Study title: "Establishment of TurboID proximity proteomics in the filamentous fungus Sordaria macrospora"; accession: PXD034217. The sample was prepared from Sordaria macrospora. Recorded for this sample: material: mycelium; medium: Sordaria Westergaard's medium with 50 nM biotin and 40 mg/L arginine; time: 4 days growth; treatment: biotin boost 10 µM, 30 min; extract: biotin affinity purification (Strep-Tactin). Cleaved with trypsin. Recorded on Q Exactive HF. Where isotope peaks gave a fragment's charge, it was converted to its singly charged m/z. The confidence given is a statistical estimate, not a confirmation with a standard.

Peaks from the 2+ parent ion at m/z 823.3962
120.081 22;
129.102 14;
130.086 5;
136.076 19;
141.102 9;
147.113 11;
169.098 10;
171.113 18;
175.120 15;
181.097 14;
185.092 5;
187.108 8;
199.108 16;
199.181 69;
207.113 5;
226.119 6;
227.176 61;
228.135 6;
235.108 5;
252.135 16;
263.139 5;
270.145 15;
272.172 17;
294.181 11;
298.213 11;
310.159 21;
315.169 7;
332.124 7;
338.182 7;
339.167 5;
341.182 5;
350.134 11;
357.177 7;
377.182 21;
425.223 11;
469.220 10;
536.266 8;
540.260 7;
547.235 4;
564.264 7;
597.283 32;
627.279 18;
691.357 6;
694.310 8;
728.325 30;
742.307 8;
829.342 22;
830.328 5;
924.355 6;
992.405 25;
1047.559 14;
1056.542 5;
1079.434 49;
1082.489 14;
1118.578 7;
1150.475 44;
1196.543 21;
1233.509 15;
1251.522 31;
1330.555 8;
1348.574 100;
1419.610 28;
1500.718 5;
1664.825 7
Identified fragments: 147.113 (y1), 294.181 (y2), 425.223 (y3), 627.279 (y5), 742.307 (y6), 829.342 (y7), 992.405 (y8), 1079.434 (y9), 1150.475 (y10), 1251.522 (y11), 1348.574 (y12), 1419.610 (y13), 227.176 (b2), 298.213 (b3), 129.102 (y1-H2O), 130.086 (y1-NH3), 1233.509 (y11-H2O), 1330.555 (y12-H2O), 199.181 (a2), 141.102 (int. AP-CO), 169.098 (int. AP), 171.113 (int. PT-CO), 181.097 (int. PT-H2O), 199.108 (int. PT), 252.135 (int. APT-H2O), 270.145 (int. APT), 341.182 (int. APTA), 357.177 (int. PTAS), 120.081 (imm F), 136.076 (imm Y)
First choice: LIAPTASYSDSDMFK
Confidence: very high
Formula: C73H112N16O25S; Error: +4.4 ppm; Backbone bonds with an ion: 12 of 14; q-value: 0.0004; From protein: aromatic-amino-acid transaminase (SMACR_04612, A0A8S9A1H6); Location: 69-83; Taxon: Sordaria macrospora